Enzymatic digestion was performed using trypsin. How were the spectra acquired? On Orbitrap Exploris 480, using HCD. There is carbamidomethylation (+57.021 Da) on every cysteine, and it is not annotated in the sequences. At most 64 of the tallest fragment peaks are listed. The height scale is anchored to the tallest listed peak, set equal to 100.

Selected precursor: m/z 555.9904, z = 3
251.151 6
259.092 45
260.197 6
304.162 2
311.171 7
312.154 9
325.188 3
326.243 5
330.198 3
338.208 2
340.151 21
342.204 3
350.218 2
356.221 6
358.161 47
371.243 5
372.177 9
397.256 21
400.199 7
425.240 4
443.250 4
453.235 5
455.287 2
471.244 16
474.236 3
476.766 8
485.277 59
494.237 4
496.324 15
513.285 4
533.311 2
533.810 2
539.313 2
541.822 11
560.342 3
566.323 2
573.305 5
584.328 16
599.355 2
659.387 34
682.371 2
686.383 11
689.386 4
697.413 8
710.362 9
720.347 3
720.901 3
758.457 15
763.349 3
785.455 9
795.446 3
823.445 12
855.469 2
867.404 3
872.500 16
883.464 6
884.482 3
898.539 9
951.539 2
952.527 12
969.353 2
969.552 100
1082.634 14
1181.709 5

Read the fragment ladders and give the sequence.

The 3+ precursor ion, m/z 555.9904, has neutral mass 1664.949 Da.

y series from the C-terminal end, starting value H2O + H+ (19.018):
y2 260.197: +241.179 = a gap that may be K + L/I (this step gives no order)
y3 397.256: +137.059 = H
y4 496.324: +99.068 = V
y5 659.387: +163.063 = Y
y6 758.457: +99.070 = V
y7 872.500: +114.043 = N
y8 969.552: +97.052 = P
y9 1082.634: +113.082 = L/I
y10 1181.709: +99.075 = V
From the final y ion to the full peptide (MH+): 484.25 = an unassigned stretch

b series (read from the N-terminus; start 1.007, a proton):
b? 356.221: +355.214 = an unassigned stretch
b? 584.328: +228.107 = a gap that may be D + L/I, or E + V, or M + P (this step gives no order)
b? 697.413: +113.085 = L/I

Between the cleavages of b 356.221 and y 1181.709, by the precursor mass: 129.03 = E

Sequence with mass gaps: [355.214 Da]EVLPNVYVH[241.179 Da]. L is written for L/I.

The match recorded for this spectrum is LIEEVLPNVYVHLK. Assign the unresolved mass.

- LIE: calculated 355.211, observed 355.214
- LK: calculated 241.179, observed 241.179
The whole peptide comes to 1664.950 Da, against 1664.949 measured.

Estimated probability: 99%
Peak identities: 969.552: y8; 485.277: y8^2+; 358.161: internal EEV; 259.092: internal EE; 659.387: y5; 340.151: internal EEV-18; 397.256: y3; 584.328: b5; 872.500: y7; 471.244: internal IEEV; 496.324: y4; 758.457: y6; 1082.634: y9; 952.527: y8-17; 541.822: y9^2+; 372.177: internal IEE; 710.362: internal PNVYVH; 476.766: y8-17^2+; 697.413: b6; 311.171: internal PNV; 400.199: internal YVH; 251.151: internal HL; 356.221: b3; 260.197: y2; 1181.709: y10; 573.305: internal PNVYV; 513.285: internal YVHL; 474.236: internal PNVY; 330.198: y5^2+; 342.204: internal EVL; 325.188: internal LPN; 338.208: b3-18; 533.810: y9-17^2+ M+1; 350.218: internal VHL; 566.323: b5-18; 855.469: y7-17; 533.311: y9-17^2+
Looks chimeric with: VLLVSLDPVR, 2+, precursor 555.85. Ions: 326.243: b3; 371.243: y3; 599.355: y5; 686.383: y6; 785.455: y7; 898.539: y8